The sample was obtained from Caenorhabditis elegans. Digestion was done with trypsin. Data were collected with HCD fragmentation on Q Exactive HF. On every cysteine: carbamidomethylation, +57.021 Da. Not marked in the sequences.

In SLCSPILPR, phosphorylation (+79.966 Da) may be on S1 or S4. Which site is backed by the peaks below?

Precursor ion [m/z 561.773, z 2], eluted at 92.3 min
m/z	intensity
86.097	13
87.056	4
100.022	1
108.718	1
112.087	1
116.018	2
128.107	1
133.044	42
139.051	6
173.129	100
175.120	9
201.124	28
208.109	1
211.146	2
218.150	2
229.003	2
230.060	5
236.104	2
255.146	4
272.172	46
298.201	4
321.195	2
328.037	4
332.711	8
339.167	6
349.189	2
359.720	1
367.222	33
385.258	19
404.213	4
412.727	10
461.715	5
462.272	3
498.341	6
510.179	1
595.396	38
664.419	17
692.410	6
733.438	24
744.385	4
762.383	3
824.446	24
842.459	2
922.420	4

site: S4 | peptide: SLCS[Phospho]PILPR. The ions b2+ at 201.124, y7++ at 461.715 and y7+ at 922.420 fit S4 and not S1.

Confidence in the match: almost certain
Interpreted peaks:
175.120 → y1+
272.172 → y2+
385.258 → y3+
498.341 → y4+
595.396 → y5+
298.201 → y5++
922.420 → y7+
461.715 → y7++
201.124 → b2+
255.146 → y2-NH3+
664.419 → y6-H3PO4+
744.385 → y6-H2O+
332.711 → y6-H3PO4++
824.446 → y7-H3PO4+
412.727 → y7-H3PO4++
173.129 → a2+
211.146 → internal PI
328.037 → internal CS[Phospho]
86.097 → immonium L/I
112.087 → immonium R-NH3
133.044 → immonium C(cam)